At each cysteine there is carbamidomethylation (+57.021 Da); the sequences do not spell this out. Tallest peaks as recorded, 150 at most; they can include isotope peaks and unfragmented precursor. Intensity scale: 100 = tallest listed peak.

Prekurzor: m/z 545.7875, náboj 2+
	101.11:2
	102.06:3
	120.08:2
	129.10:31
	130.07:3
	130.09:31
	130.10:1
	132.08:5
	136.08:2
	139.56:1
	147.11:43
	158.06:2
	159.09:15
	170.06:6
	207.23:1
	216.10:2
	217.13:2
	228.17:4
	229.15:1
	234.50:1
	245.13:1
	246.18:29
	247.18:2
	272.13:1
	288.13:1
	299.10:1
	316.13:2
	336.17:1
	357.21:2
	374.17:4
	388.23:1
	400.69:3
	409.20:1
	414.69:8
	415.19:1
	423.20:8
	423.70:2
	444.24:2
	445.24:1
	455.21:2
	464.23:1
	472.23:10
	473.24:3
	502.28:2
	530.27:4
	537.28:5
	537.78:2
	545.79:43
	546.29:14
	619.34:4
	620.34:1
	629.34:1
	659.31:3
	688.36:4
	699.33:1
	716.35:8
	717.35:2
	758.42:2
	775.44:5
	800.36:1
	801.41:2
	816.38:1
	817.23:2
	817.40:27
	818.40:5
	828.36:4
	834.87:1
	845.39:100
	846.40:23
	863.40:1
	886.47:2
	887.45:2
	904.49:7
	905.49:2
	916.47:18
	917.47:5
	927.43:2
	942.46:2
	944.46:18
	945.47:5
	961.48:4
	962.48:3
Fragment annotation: y1 +K = 147.11, y2 +V = 246.18, y5 +PFE = 619.34, y6 +R = 775.44, y6²⁺ = 388.23, y7 +E = 904.49, b2 +WE = 316.13, b3 +R = 472.23, b5 +PF = 716.35, b6 +E = 845.39, b6²⁺ = 423.20, b7 +V = 944.46, y1-H2O = 129.10, y1-NH3 = 130.09, y2-H2O = 228.17, y2-NH3 = 229.15, y3-H2O = 357.21, y6-NH3 = 758.42, y7-H2O = 886.47, b3-NH3 = 455.21, b5-NH3 = 699.33, b6-NH3 = 828.36, b6-NH3²⁺ = 414.69, b7-NH3 = 927.43, a2 = 288.13, a6 = 817.40, a7 = 916.47, parent-NH3²⁺ = 537.28, parent²⁺ = 545.79, int PF-CO = 217.13, int PF = 245.13, int PFE = 374.17, int ERPF = 530.27, Imm-K = 101.11, Imm-E = 102.06, Imm-F = 120.08, Imm-W = 159.09, y1-H2O iso1 = 130.10, y2 iso1 = 247.18, b6-NH3²⁺ iso1 = 415.19, b6²⁺ iso1 = 423.70, b3 iso1 = 473.24, parent-NH3²⁺ iso1 = 537.78, parent²⁺ iso1 = 546.29, y5 iso1 = 620.34, b5 iso1 = 717.35, a6 iso1 = 818.40, b6 iso1 = 846.40, y7 iso1 = 905.49, a7 iso1 = 917.47, b7 iso1 = 945.47
Assignment: WERPFEVK - 0.99
Mods: none; Formula: C52H75N13O13; Calculated mass: 1089.5607 Da; Mass error: -0.3 ppm; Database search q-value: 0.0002; Protein's organism: Homo sapiens; Observed mass: 1089.560 Da; Residues whose order the peaks leave open: P4-F5

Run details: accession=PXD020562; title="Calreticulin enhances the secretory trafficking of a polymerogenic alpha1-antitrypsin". Source organism: Homo sapiens. Experimental condition: strain: Huh7.5; material: hepatoma cells; treatment: transfected with eYFP-ATZ; extract: GFP-Trap pull-down of eYFP-ATZ. The proteins had been digested by trypsin. How were the ions fragmented? By HCD.